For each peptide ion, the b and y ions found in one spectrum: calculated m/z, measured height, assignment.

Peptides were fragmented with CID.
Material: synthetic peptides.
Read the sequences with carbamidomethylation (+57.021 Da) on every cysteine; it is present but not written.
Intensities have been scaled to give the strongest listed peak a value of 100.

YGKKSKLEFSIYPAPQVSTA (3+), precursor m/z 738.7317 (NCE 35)
278.135 2 y3
282.661 1 b5++
346.708 1 b6++
349.187 1 b3
377.203 1 y4
467.771 1 b8++
477.282 1 b4
505.262 1 y5
541.306 3 b9++
564.314 1 b5
584.822 2 b10++
602.314 17 y6
641.364 34 b11++
673.352 2 y7
692.409 1 b6
722.895 41 b12++
770.404 20 y8
771.422 12 b13++
806.940 78 b14++
825.940 1 y15++
855.467 1 b15++
869.457 1 y16++
919.496 70 b16++
933.468 11 y9
933.504 11 y17++
934.536 6 b8
969.030 100 b17++
997.552 1 y18++
1012.546 43 b18++
1046.552 1 y10
1063.070 1 b19++
1081.604 1 b9
1133.584 1 y11
1168.636 1 b10
1280.652 1 y12
1281.720 1 b11
1444.783 1 b12
1612.873 1 b14
1650.874 1 y15

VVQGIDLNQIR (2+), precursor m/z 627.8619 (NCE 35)
175.119 1 y1
199.144 3 b2
288.203 8 y2
327.203 11 b3
379.711 1 y6++
384.224 5 b4
416.262 6 y3
436.253 1 y7++
497.308 19 b5
528.793 100 y9++
530.305 22 y4
578.328 6 y10++
612.335 7 b6
643.389 11 y5
725.419 10 b7
758.416 52 y6
839.462 3 b8
871.500 9 y7
928.521 45 y8
967.521 8 b9
1056.580 11 y9
1080.605 13 b10
1155.648 1 y10

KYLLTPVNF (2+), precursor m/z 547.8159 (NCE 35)
166.086 5 y1
280.129 16 y2
292.166 1 b2
310.194 1 b5++
358.721 1 b6++
379.198 1 y3
405.250 6 b3
408.255 1 b7++
465.276 9 b8++
476.250 100 y4
518.334 48 b4
577.298 43 y5
619.381 93 b5
690.382 5 y6
716.434 1 b6
803.466 2 y7
815.503 30 b7
929.545 24 b8
966.529 1 y8

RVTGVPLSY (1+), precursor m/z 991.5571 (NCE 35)
357.224 5 b3
382.197 1 y3
414.246 20 b4
479.250 54 y4
513.314 49 b5
578.318 2 y5
610.367 5 b6
635.340 1 y6
723.451 27 b7
736.388 2 y7
810.483 100 b8
835.456 3 y8

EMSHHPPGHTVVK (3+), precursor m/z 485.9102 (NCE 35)
147.113 5 y1
173.128 3 y3++
243.094 1 b4++
246.181 8 y2
261.090 3 b2
292.182 1 y5++
345.250 3 y3
360.150 2 b6++
369.219 3 y7++
408.677 8 b7++
417.745 100 y8++
437.187 5 b8++
554.804 28 y10++
556.241 21 b10++
583.356 8 y5
598.320 43 y11++
622.240 13 b5
640.378 5 y6
655.309 33 b12++
663.840 12 y12++
719.293 3 b6
737.430 4 y7
816.346 1 b7
834.483 5 y8
971.542 1 y9
1108.601 1 y10
1309.611 1 b12

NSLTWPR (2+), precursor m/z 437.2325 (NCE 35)
175.119 3 y1
202.082 23 b2
272.172 23 y2
280.153 2 y4++
315.166 44 b3
336.695 3 y5++
380.211 8 y6++
416.214 31 b4
458.251 45 y3
559.299 100 y4
602.293 6 b5
672.383 56 y5
699.346 2 b6
759.415 3 y6

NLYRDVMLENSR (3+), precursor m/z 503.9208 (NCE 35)
175.119 1 y1
228.134 8 b2
253.122 1 y4++
262.151 2 y2
274.153 1 b4++
309.664 14 y5++
331.666 1 b5++
375.184 11 y6++
376.194 17 y3
381.201 9 b6++
391.198 2 b3
446.721 12 b7++
482.232 3 y8++
505.237 1 y4
547.299 1 b4
560.282 4 y9++
567.784 10 b9++
618.321 28 y5
624.806 2 b10++
641.814 100 y10++
662.326 2 b5
668.322 1 b11++
698.356 3 y11++
749.361 11 y6
761.394 13 b6
848.429 1 y7
892.435 10 b7
963.456 1 y8
1005.519 1 b8
1134.561 1 b9

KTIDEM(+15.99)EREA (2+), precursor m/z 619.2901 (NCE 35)
219.098 3 y2
230.150 1 b2
326.142 3 y5++
343.234 3 b3
375.199 7 y3
432.194 8 b7++
458.261 19 b4
504.241 7 y4
510.245 8 b8++
555.243 10 y9++
574.766 24 b9++
587.304 100 b5
651.277 4 y5
734.339 4 b6
780.319 23 y6
863.382 6 b7
895.346 15 y7
1008.430 11 y8
1019.483 1 b8
1109.478 27 y9
1148.525 1 b9

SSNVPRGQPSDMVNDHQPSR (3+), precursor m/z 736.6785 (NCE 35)
244.135 2 y4++
262.151 3 y2
289.114 10 b3
312.664 23 y5++
321.172 1 b6++
359.204 67 y3
370.178 6 y6++
388.183 14 b4
413.712 2 b8++
427.199 17 y7++
462.238 2 b9++
476.733 13 y8++
485.235 2 b5
487.262 29 y4
505.754 3 b10++
542.254 91 y9++
563.268 16 b11++
599.767 9 y10++
624.321 51 y5
628.788 12 b12++
641.337 3 b6
643.283 5 y11++
691.810 16 y12++
698.358 4 b7
739.348 4 y6
792.857 3 b15++
826.417 41 b8
853.391 81 y7
861.387 40 b16++
862.400 6 y15++
910.926 76 y16++
923.469 2 b9
925.416 100 b17++
952.460 25 y8
973.942 3 b18++
1010.501 12 b10
1017.458 36 b19++
1017.482 36 y18++
1083.500 11 y9
1125.528 62 b11
1198.527 12 y10
1256.569 13 b12
1285.559 1 y11
1355.637 11 b13
1382.612 2 y12
1469.680 3 b14
1567.692 1 y14
1584.707 11 b15
1721.766 1 b16

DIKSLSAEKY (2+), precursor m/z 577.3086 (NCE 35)
182.081 4 y1
229.118 3 b2
279.168 1 b5++
299.148 1 y5++
310.176 11 y2
322.684 1 b6++
357.213 2 b3
358.203 1 b7++
399.206 1 y7++
439.219 3 y3
444.245 5 b4
463.253 57 y8++
510.256 9 y4
519.795 100 y9++
557.329 7 b5
597.288 13 y5
644.361 4 b6
710.372 10 y6
715.398 5 b7
797.404 50 y7
844.441 27 b8
925.499 15 y8
972.536 11 b9
1038.583 1 y9

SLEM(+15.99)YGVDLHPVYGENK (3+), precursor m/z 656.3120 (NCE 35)
201.123 9 b2
224.114 1 y4++
261.156 9 y2
330.166 5 b3
355.179 5 y6++
390.198 2 y3
403.706 3 y7++
447.220 1 y4
472.235 22 y8++
477.201 11 b4
528.777 42 y9++
581.266 9 b10++
586.291 84 y10++
610.283 7 y5
635.825 76 y11++
640.265 28 b5
664.336 25 y12++
679.326 5 b12++
697.286 7 b6
709.352 3 y6
745.867 100 y13++
760.858 6 b13++
789.369 2 b14++
796.355 17 b7
806.404 44 y7
819.385 75 y14++
883.906 91 y15++
911.382 33 b8
940.448 2 y16++
943.463 6 y8
1024.466 5 b9
1056.547 2 y9
1161.525 1 b10
1171.574 1 y10

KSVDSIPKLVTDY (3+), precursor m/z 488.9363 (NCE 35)
158.105 1 b3++
182.081 10 y1
216.134 1 b2
297.108 4 y2
315.676 6 b6++
364.203 1 b7++
369.705 1 y6++
398.156 5 y3
418.232 24 y7++
428.250 1 b8++
430.230 1 b4
474.774 1 y8++
497.224 1 y4
517.262 8 b5
518.290 2 y9++
534.327 8 b10++
575.803 1 y10++
584.850 8 b11++
610.308 1 y5
625.337 1 y11++
630.346 16 b6
642.364 100 b12++
727.398 1 b7
738.403 1 y6
835.456 13 y7
855.493 1 b8
1150.599 1 y10